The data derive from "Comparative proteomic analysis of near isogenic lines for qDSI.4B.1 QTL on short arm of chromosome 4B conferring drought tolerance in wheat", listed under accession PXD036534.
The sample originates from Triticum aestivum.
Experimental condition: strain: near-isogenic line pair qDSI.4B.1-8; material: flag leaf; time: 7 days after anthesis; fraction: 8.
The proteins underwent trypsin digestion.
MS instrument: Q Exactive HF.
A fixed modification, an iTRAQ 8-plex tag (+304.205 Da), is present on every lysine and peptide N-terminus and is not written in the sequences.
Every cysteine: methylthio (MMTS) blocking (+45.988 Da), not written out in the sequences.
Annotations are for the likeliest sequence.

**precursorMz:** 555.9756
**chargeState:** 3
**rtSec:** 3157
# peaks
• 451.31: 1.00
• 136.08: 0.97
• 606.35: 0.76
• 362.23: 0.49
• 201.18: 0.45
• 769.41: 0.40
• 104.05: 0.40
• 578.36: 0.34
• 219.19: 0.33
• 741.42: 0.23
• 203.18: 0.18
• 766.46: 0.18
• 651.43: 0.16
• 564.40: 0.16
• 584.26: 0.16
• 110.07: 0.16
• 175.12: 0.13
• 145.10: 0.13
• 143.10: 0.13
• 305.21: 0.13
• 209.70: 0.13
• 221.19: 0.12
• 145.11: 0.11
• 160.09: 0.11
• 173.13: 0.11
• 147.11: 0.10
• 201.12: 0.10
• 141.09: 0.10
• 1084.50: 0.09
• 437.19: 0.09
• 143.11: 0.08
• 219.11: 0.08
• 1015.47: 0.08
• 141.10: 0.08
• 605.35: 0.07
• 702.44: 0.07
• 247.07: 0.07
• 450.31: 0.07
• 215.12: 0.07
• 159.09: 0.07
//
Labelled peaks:
104.05 immonium M
136.08 immonium Y
173.13 SL-CO internal
201.12 SL internal
247.07 MD internal
305.21 cleaved tag
362.23 b1
451.31 y1
564.40 y2
578.36 a3
606.35 b3
651.43 y3
741.42 a4
766.46 y4
769.41 b4
1015.47 b6
1084.50 b7-H2O
ID: GPFYMDSLK
Estimated confidence: very high
Alternatives: -
Modified residues: only the fixed ones | Molecular formula: C63[13C]14H120N16[15N]2O20S | Error: -0.5 ppm | Bond coverage: 7 of 8 | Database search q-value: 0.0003 | Neutral mass: 1664.905 Da | Residues whose order the peaks leave open: P2-F3